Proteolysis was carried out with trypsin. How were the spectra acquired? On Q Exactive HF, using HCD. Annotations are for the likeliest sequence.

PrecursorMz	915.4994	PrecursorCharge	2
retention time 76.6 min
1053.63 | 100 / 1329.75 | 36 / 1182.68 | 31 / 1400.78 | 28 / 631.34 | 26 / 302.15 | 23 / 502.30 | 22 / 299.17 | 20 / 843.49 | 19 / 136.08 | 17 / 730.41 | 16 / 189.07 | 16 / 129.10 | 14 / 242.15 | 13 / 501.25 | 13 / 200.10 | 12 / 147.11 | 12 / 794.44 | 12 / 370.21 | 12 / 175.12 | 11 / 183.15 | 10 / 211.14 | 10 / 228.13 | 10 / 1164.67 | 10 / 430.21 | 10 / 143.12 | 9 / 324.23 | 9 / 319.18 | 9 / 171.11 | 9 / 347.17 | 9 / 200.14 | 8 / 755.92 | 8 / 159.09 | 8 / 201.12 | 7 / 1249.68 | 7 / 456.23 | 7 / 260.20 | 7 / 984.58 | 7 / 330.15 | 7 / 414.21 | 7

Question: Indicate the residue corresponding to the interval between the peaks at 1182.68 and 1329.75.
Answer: The gap is 147.07, which matches phenylalanine (F), residue mass 147.07.

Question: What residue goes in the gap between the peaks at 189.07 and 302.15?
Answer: They sit 113.08 apart, and that matches leucine or isoleucine (L/I) (residue mass 113.08).

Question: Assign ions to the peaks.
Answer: y1-H2O at 129.10 | internal-GI-CO at 143.12 | y1 at 147.11 | internal-GI at 171.11 | internal-PI-CO at 183.15 | b2 at 189.07 | internal-QA at 200.10 | internal-PI at 211.14 | internal-IQ at 242.15 | y2 at 260.20 | internal-GIQ at 299.17 | b3 at 302.15 | internal-PIL at 324.23 | internal-QAF at 347.17 | internal-GIQA at 370.21 | b4 at 430.21 | b5 at 501.25 | y5 at 502.30 | y6 at 631.34 | y7 at 730.41 | y14-H2O++ at 755.92 | y8 at 843.49 | y10 at 1053.63 | y11-H2O at 1164.67 | y11 at 1182.68 | y12 at 1329.75 | y13 at 1400.78

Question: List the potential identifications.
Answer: MGIQAFEPILVEGNAIK - 0.99

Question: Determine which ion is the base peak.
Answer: The peak at m/z 1053.63 is assigned to y10, which represents the last 10 residues (PILVEGNAIK), charge 1+.

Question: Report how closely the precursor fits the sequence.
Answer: Referenced to the computed m/z of 915.4951, the error is +4.7 ppm.

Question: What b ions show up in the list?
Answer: b2, b3, b4 and b5.

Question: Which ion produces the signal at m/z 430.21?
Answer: m/z 430.21 corresponds to b4, i.e. the first 4 residues (MGIQ), charge 1+.